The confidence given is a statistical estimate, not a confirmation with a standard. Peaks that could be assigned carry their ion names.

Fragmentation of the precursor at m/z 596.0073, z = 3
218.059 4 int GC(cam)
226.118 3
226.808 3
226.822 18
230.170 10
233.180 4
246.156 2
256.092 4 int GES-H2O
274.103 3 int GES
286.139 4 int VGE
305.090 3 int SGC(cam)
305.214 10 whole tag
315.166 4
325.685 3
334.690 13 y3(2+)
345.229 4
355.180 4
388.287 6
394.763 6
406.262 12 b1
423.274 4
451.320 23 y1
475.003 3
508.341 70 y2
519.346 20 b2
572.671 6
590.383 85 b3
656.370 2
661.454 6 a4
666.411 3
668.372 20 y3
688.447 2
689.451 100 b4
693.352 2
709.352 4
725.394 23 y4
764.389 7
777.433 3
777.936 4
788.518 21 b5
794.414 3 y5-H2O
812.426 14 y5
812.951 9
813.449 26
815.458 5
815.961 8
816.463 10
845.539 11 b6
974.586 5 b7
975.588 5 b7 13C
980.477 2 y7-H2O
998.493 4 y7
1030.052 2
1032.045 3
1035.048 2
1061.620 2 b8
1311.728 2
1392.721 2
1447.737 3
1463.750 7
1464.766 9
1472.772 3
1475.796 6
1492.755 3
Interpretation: (tmtpro)-TLAVVGESGC(cam)GK(tmtpro) (0.99)
Calculated monoisotopic mass: 1784.9952 Da
Mass error: +2.7 ppm
Intensity explained: 69%
Bond coverage: 11 of 11
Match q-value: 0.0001
Observed mass: 1785.000 Da
Order taken from the database: none

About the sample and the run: Proteins were proteolysed with trypsin. The mass spectrometer was Orbitrap Fusion Lumos.